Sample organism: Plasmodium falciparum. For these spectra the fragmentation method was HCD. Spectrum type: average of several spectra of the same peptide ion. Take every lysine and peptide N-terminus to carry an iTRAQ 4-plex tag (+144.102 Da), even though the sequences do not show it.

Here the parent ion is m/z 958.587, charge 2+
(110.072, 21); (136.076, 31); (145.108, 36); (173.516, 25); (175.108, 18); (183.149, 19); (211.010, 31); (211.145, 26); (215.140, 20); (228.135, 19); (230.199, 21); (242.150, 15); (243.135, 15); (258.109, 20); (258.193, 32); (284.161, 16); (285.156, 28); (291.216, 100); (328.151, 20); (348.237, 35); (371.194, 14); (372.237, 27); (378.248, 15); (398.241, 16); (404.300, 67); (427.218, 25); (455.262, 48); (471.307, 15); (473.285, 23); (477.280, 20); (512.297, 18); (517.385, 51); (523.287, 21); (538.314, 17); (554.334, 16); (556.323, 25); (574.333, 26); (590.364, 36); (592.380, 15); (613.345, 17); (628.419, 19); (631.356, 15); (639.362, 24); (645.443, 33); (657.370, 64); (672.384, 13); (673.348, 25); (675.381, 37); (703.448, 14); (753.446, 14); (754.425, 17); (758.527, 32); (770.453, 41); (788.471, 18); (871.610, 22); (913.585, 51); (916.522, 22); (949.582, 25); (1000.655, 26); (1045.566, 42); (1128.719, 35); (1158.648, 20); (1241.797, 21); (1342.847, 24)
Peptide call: LNTTTIQELLQLLK
Conf.: high, 99%
Matched intensity: 57%
Residues the ladder does not order: none
Ions assigned: y1 291.216, y2 404.300, b5-H2O 657.370, y3 517.385, b8 1045.566, b6-H2O 770.453, b5 675.381, whole tag 145.108, y8 1128.719, y4 645.443, b1 258.193, y5 758.527, b2 372.237, b4 574.333, y7 1000.655, b4-H2O 556.323, precursor-H2O(2+) 949.582, y10 1342.847, b3 473.285, b7 916.522, y6 871.610, a1 230.199, y9 1241.797, b9 1158.648, QE internal 258.109, TI internal 215.140, y4-NH3 628.419, b6 788.471, IQ internal 242.150, EL internal 243.135, IQE internal 371.194